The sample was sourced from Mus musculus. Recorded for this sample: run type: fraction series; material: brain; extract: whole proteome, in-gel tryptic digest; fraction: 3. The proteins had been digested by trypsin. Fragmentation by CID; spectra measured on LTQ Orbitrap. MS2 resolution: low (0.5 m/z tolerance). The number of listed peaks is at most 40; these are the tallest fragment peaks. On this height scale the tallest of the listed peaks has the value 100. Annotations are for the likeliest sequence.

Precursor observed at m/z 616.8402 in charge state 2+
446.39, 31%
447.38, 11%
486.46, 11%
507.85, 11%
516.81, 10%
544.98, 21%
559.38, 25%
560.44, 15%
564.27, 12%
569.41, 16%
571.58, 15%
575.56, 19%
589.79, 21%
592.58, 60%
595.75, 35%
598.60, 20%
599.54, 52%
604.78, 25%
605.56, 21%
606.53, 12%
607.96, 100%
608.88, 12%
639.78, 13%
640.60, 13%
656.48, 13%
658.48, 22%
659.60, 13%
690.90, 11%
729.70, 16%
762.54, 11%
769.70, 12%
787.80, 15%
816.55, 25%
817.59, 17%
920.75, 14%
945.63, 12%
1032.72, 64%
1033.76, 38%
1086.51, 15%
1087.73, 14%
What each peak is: 446.39 y4, 447.38 y4 isotope, 486.46 b5-H2O, 559.38 y5, 575.56 b6, 607.96 p-H2O^2+, 656.48 b7-H2O, 658.48 y6, 729.70 y7, 816.55 y8, 817.59 y8 isotope, 945.63 y9, 1032.72 y10, 1033.76 y10 isotope, 1086.51 b11
First choice: SLSESAVLDAIK
P(correct): 99%
Modifications: none; Theoretical neutral mass: 1231.6660 Da; Share of listed intensity explained: 47%; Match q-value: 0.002; Protein: Dedicator of cytokinesis protein 3 (Dock3, Q8CIQ7); Organism: Mus musculus; Measured neutral mass: 1231.666 Da; Stretches of unproven order: S1-L2, D9-I11